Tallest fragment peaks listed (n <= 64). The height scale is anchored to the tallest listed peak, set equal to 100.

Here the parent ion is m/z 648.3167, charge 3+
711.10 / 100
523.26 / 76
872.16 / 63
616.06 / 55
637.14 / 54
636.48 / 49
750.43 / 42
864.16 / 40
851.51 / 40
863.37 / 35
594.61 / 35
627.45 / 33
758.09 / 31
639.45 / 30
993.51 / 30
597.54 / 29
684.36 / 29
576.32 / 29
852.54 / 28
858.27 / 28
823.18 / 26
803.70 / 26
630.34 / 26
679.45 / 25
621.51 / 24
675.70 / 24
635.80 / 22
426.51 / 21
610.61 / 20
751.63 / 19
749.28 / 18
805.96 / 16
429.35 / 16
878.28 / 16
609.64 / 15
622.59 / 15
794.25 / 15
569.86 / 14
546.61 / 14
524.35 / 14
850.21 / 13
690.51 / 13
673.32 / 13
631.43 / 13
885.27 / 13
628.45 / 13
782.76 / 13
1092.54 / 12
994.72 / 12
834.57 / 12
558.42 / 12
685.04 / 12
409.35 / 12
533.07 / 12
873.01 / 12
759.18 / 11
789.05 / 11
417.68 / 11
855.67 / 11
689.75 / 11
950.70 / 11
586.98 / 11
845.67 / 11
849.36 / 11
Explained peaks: 409.35 (y3), 523.26 (y4), 636.48 (y5), 750.43 (y6), 851.51 (y7), 627.45 (y10^2+), 684.36 (y11^2+), 758.09 (y12^2+), 872.16 (y14^2+), 429.35 (b4), 576.32 (b5), 993.51 (b8), 1092.54 (b9), 597.54 (b10^2+), 711.10 (b12^2+), 803.70 (b14^2+), 673.32 (b6-NH3), 524.35 (y4 13C), 751.63 (y6 13C)
First choice: SLDLFNC[Propionamide]EVTNLNAYR (good)
PTMs: propionamide on C7; Elemental formula: C84H131N23O28S; Calculated monoisotopic mass: 1941.9255 Da; Cleavages seen: 11 of 15; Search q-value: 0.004; Protein match: Acidic leucine-rich nuclear phosphoprotein 32 family member A (Anp32a, O35381); Position in protein: 117-132; Species: Mus musculus; Order not fixed by the main ion series: S1-L2, D3-L4, C7-E8, Y15-R16

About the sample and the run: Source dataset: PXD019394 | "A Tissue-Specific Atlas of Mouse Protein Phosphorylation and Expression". Species sampled: Mus musculus. Sample details: run type: fraction series; material: brain; extract: whole proteome, in-gel tryptic digest; fraction: 10. Peptides were produced with trypsin as the protease. Spectra were acquired by CID fragmentation; the instrument was LTQ Orbitrap. Expect fragment mass errors of up to 0.5 m/z.